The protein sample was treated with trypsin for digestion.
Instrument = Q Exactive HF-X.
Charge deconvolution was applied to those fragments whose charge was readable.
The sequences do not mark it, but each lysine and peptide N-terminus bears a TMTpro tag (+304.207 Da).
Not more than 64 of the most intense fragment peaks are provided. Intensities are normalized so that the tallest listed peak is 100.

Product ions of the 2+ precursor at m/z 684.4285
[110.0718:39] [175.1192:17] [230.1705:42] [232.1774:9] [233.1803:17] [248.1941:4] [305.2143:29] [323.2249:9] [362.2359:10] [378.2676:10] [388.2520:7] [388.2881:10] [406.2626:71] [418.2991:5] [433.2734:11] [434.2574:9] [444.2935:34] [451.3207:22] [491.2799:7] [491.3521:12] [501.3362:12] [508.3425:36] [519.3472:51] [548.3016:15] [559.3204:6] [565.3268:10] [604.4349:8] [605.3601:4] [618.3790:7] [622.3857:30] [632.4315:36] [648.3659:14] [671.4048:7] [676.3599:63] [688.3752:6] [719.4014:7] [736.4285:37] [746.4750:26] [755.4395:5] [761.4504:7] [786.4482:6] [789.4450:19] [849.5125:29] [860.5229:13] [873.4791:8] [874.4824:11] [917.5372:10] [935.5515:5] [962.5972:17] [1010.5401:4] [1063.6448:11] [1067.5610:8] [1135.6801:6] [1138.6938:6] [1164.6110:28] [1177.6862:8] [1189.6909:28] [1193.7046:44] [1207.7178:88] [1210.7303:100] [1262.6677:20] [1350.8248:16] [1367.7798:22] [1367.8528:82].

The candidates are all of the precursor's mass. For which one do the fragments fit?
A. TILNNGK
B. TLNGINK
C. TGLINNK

A; TILNNGK. Matched ions (b and y): 12 for A, 6 for B and 4 for C.

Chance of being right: 99%
Peaks accounted for: 305.2143 -> cleaved tag, 378.2676 -> a1, 406.2626 -> b1, 451.3207 -> y1, 491.3521 -> a2, 501.3362 -> b2-H2O, 508.3425 -> y2, 519.3472 -> b2, 604.4349 -> a3, 605.3601 -> y3-NH3, 622.3857 -> y3, 632.4315 -> b3, 719.4014 -> y4-NH3, 736.4285 -> y4, 746.4750 -> b4, 849.5125 -> y5, 860.5229 -> b5, 917.5372 -> b6, 962.5972 -> y6, 1367.8528 -> parent